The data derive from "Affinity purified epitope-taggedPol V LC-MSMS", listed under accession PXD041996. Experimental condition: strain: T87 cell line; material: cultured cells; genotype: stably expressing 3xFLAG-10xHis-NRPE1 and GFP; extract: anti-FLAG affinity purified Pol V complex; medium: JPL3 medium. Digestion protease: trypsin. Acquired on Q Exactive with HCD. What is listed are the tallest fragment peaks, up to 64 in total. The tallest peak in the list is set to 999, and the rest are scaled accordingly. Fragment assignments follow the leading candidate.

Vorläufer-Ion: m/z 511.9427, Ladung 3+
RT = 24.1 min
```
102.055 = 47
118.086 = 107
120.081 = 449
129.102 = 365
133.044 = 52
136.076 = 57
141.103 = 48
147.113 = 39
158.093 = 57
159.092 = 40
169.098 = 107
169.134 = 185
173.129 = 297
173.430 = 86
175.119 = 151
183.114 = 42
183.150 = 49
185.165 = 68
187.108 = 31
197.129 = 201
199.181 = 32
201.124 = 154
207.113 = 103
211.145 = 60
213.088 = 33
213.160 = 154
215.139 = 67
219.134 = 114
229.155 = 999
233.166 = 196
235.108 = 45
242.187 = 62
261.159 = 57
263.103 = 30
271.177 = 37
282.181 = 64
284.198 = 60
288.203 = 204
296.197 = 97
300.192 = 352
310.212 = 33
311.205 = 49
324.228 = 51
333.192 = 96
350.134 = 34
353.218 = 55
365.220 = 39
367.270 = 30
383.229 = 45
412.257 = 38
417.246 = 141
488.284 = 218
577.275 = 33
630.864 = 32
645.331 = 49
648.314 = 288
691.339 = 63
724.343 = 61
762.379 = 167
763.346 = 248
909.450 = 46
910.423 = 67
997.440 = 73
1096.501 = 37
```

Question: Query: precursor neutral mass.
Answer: Take the m/z, subtract 1.00728, multiply what remains by 3, and you get 1532.806 Da.

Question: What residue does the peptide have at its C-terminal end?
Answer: Residue: arginine (R).

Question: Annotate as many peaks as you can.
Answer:
mz,ion
175.12,y1 +R
288.20,y2 +I
417.25,y3 +E
488.28,y4 +A
648.31,y5 +C[Carbamidomethyl]
763.35,y6 +D
997.44,y8 +SF
242.19,b2 +LK
158.09,y1-NH3
271.18,y2-NH3
211.15,b4-NH3^2
296.20,internal PVV
350.13,internal SFD
383.23,internal PVVS
102.06,imm E
120.08,imm F
133.04,imm C(cam)

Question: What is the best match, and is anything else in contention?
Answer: LKPVVSFDC[Carbamidomethyl]AEIR
Reliability: near certain, 99%

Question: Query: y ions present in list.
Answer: y1, y2, y3, y4, y5, y6 and y8.